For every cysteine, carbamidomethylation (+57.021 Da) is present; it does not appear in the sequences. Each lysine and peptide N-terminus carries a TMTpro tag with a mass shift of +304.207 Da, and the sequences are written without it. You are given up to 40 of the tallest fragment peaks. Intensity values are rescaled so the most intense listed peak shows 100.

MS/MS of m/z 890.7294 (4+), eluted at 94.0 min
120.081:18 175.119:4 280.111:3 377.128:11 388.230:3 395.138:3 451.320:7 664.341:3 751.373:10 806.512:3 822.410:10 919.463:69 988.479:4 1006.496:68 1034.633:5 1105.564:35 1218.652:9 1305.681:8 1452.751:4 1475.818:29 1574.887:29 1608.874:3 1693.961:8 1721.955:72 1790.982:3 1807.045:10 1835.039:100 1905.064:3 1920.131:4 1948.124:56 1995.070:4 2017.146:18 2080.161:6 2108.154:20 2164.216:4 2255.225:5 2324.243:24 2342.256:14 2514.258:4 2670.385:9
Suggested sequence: LRPLSYPQTDVFLICFSLVSPASFENVR (0.99)
Theoretical neutral mass: 3558.8870 Da; Precursor error: +0.4 ppm; Bonds covered: 17 of 27; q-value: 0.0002; Precursor neutral mass: 3558.888 Da; Order not fixed by the main ion series: L1-Y6, P7-D10, F24-E25, N26-V27
Ions assigned: 175.119 y1, 388.230 y3, 664.341 y5, 751.373 y6, 822.410 y7, 919.463 y8, 1006.496 y9, 1105.564 y10, 1218.652 y11, 1305.681 y12, 1452.751 y13, 1034.633 b6, 1475.818 b10, 1574.887 b11, 1721.955 b12, 1835.039 b13, 1948.124 b14, 2108.154 b15, 2255.225 b16, 2342.256 b17, 988.479 y9-H2O, 2324.243 b17-H2O, 1693.961 a12, 1807.045 a13, 1920.131 a14, 2080.161 a15, 377.128 internal-CFS-H2O, 395.138 internal-CFS, 120.081 F immonium

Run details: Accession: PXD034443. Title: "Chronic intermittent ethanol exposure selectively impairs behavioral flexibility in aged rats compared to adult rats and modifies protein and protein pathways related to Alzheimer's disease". Source species: Rattus norvegicus. Sample details: material: hippocampus; time: young adult (8 weeks old at start); tmt mix: ethanol gavage and water gavage rats; fraction: 22. Digestion enzyme: trypsin. Instrument: Q Exactive HF.